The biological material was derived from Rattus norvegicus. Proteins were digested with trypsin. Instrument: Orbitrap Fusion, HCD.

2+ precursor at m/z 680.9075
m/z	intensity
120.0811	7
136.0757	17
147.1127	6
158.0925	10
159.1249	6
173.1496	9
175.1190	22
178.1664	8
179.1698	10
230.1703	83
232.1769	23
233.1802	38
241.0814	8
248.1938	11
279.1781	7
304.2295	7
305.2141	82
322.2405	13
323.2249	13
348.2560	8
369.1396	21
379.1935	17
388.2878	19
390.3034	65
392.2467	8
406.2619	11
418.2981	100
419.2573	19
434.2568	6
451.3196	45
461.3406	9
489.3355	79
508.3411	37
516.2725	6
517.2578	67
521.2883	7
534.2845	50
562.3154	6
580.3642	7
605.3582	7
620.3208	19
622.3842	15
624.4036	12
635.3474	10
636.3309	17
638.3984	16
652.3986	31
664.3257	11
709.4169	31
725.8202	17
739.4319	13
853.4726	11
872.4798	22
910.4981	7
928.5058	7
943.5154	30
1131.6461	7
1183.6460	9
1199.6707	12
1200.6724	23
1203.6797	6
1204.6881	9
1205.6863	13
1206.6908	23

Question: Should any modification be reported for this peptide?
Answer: Affirmative: a TMTpro tag on the N-terminus and a TMTpro tag on K7.

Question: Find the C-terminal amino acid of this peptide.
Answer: Lysine, i.e. K.

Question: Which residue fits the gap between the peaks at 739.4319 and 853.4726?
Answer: The residue mass of asparagine (N) is 114.0429, which matches the gap of 114.0407.

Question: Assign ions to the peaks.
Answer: y1 +K[+304.2071] at 451.3196; y2 +G at 508.3411; y3 +N at 622.3842; y4 +S at 709.4169; y5 +Y at 872.4798; y6 +A at 943.5154; b1 +[+304.2071]-L at 418.2981; b2 +A at 489.3355; b3 +Y at 652.3986; b4 +S at 739.4319; b5 +N at 853.4726; b6 +G at 910.4981; y3-NH3 at 605.3582; a1 at 390.3034; a2 at 461.3406; a3 at 624.4036; immonium Y at 136.0757; intact tag at 305.2141

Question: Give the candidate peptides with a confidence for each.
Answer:
- [+304.2071]-LAYSNGK[+304.2071]	99%

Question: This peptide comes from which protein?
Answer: Exportin-1 (Xpo1, Q80U96), residues 306 to 312.

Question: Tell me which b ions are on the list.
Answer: b1, b2, b3, b4, b5 and b6.

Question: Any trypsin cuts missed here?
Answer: No.

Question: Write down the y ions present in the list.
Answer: y1, y2, y3, y4, y5 and y6.